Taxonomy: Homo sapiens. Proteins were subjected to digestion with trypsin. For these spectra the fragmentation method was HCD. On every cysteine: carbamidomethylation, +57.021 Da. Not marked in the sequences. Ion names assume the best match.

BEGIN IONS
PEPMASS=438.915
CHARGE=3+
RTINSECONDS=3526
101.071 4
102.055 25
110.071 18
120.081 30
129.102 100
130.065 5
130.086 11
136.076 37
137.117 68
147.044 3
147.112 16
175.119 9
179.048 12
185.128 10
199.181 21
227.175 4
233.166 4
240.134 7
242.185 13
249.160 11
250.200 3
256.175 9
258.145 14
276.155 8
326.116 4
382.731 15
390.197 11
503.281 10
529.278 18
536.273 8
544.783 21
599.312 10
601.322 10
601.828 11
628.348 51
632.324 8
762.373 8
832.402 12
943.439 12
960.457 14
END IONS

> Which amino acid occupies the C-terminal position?
Lysine, i.e. K.

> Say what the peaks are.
[(147.112, "y1 +K"), (276.155, "y2 +E"), (390.197, "y3 +N"), (503.281, "y4 +L"), (632.324, "y5 +E"), (832.402, "y7 +AE"), (960.457, "y8 +Q"), (544.783, "y9^2 +K"), (601.322, "y10^2 +L"), (227.175, "b2 +IL"), (129.102, "y1-H2O"), (130.086, "y1-NH3"), (258.145, "y2-H2O"), (130.065, "y2-NH3^2"), (943.439, "y8-NH3"), (536.273, "y9-NH3^2"), (199.181, "a2"), (101.071, "imm Q"), (102.055, "imm E"), (601.828, "y10^2 13C")]

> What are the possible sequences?
ILKQAEELNEK
Assignment confidence: high, 99%
Alternative assignments: none

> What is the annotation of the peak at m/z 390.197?
The ion at m/z 390.197 is y3, corresponding to the last 3 residues (NEK), charge 1+.

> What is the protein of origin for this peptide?
ATP-dependent DNA helicase Q1 (RECQL, P46063), residues 499 to 509.